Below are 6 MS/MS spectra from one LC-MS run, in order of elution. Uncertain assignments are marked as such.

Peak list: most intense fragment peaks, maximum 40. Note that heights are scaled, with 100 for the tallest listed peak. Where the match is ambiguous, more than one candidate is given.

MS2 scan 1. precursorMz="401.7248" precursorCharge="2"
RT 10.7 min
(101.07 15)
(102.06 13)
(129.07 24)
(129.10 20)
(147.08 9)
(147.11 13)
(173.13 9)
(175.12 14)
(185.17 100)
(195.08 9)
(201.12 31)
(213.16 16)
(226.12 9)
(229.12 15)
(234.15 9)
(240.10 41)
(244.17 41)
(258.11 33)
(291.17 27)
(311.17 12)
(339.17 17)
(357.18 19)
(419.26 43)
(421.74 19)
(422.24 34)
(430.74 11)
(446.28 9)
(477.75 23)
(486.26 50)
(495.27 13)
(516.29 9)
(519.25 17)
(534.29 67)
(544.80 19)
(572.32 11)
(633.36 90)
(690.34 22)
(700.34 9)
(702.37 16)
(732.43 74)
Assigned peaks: no assignments
Peptide: unknown
Several fragments fit a peptide of similar m/z: LVEQVVDKGSK (3+), giving 147.11 = y1, 213.16 = b2, 234.15 = y2, 291.17 = y3, 419.26 = y4, 534.29 = y5, 633.36 = y6, 732.43 = y7

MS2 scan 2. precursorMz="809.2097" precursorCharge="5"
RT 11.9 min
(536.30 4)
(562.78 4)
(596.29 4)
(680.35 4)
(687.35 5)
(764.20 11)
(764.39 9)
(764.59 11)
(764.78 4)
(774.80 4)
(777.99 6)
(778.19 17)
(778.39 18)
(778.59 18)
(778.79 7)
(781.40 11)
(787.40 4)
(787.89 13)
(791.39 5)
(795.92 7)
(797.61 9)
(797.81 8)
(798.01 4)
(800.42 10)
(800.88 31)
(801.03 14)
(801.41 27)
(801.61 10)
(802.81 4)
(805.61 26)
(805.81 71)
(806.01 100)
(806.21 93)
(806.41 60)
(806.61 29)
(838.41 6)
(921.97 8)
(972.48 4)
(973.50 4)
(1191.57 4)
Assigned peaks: no assignments
Peptide: no confident match

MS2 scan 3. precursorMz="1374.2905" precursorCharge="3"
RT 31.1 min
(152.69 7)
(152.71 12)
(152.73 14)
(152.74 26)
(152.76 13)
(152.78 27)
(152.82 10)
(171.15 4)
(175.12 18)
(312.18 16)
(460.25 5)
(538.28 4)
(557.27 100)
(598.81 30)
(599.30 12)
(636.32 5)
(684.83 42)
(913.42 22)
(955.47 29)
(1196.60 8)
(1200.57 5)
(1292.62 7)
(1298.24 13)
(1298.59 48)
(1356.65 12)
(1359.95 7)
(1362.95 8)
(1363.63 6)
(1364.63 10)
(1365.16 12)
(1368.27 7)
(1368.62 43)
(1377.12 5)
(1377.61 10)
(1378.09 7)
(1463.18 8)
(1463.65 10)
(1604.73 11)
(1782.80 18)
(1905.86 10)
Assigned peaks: no assignments
Peptide: unknown

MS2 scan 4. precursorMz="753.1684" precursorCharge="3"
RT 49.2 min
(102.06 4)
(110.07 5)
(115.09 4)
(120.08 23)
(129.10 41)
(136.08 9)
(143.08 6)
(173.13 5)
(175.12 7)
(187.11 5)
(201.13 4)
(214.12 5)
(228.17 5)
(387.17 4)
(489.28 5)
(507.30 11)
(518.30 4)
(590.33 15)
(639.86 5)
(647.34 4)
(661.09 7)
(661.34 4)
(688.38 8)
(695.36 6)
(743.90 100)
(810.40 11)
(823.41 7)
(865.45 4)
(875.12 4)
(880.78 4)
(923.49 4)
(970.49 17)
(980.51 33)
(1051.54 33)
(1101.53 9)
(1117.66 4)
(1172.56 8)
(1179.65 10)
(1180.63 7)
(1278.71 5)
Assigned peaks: no assignments
Peptide: no confident match

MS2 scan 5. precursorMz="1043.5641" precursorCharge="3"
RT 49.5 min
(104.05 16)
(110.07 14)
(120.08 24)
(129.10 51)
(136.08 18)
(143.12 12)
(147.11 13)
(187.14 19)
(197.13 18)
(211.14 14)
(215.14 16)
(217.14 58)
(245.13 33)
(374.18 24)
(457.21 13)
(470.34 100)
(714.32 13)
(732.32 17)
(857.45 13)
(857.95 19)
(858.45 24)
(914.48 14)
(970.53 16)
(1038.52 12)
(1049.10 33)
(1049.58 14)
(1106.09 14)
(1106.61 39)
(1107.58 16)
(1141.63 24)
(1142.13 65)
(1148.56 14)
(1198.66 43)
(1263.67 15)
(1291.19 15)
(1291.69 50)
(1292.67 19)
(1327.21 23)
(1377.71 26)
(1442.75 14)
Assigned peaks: no assignments
Peptide: no confident match

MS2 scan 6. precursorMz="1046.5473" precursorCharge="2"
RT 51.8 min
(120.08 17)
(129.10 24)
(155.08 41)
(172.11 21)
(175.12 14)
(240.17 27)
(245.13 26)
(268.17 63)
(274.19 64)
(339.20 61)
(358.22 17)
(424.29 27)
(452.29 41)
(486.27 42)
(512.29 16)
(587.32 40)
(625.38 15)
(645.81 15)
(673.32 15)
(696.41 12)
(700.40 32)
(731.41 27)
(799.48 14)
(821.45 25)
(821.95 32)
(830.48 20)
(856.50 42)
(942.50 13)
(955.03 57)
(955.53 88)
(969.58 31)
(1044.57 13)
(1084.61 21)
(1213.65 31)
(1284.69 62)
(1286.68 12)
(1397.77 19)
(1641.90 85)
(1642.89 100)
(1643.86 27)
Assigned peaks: 175.12 = y1 +R, 274.19 = y2 +V, 673.32 = b7, 587.32 = y10-NH3++, 120.08 = F immonium
Peptide: GLASQESKTIGNFWADLVR
Conf.: 0.30
Alternative assignments: EGGITRSAYQQALGAEVSVR (0.20); something unlisted (0.50)
Different peptides fit this precursor.
Likely also present: ALPGLPFIAEDLGVITPDVR (2+), giving 339.20 = b4, 452.29 = b5, 486.27 = y4, 696.41 = b7, 700.40 = y6, 1084.61 = y10, 1213.65 = y11, 1284.69 = y12, 1397.77 = y13

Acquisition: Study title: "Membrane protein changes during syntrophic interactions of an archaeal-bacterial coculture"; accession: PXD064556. The study's record names Nitratidesulfovibrio vulgaris str. Hildenborough and Methanococcus maripaludis S2. The sample: material: whole cells; medium: CCMA medium, anaerobic, 37 °C; time: stationary phase. Digestion of the proteins employed trypsin. Acquisition details: instrument Orbitrap Exploris 480, fragmentation HCD.